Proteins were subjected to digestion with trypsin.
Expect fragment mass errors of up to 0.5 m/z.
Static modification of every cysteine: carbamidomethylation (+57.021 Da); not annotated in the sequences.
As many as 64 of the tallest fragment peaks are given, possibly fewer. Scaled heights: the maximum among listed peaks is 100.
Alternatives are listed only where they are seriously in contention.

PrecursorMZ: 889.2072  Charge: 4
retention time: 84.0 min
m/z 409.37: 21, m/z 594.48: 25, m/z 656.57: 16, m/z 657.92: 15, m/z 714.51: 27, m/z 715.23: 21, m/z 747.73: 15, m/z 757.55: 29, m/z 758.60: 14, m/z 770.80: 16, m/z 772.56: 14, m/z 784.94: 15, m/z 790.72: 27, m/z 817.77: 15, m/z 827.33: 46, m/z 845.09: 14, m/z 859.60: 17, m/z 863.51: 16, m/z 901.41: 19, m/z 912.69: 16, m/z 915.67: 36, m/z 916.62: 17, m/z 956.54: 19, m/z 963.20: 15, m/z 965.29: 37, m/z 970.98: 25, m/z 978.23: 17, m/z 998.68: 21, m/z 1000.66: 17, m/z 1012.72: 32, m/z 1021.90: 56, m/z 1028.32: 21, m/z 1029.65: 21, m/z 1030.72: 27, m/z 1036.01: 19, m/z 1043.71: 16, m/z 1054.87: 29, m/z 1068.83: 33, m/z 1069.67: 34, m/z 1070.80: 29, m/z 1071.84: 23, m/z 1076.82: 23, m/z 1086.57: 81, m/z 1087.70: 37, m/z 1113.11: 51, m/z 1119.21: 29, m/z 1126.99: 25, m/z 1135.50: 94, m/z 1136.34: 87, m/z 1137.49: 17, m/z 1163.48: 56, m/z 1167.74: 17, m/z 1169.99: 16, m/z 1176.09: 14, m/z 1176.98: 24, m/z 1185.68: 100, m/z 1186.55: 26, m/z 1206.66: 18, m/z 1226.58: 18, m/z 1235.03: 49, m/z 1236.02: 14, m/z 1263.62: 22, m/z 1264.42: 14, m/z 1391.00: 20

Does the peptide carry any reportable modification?
Negative.

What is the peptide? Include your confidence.
SLDDIDLSALRDPAGIFELVEVVGNGTYGQVYK
Estimated confidence: confident, 99%

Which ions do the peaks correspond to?
409.37 = y3+; 594.48 = y5+; 757.55 = y6+; 915.67 = y8+; 1029.65 = y9+; 1086.57 = y10+; 1185.68 = y11+; 772.56 = b7+; 859.60 = b8+; 1043.71 = b10+; 657.92 = b12++; 770.80 = b15++; 827.33 = b16++; 965.29 = b18++; 1021.90 = b19++; 1135.50 = b21++; 1235.03 = b23++; 1263.62 = b24++; 1167.74 = y11-H2O+; 1012.72 = b19-H2O++ or y9-NH3+; 758.60 = y6+ isotope; 916.62 = y8+ isotope; 1087.70 = y10+ isotope; 1186.55 = y11+ isotope

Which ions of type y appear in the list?
y3, y5, y6, y8, y9, y10 and y11.

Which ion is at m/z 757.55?
At m/z 757.55 the ion is y6+, which denotes the last 6 residues (YGQVYK), charge 1+.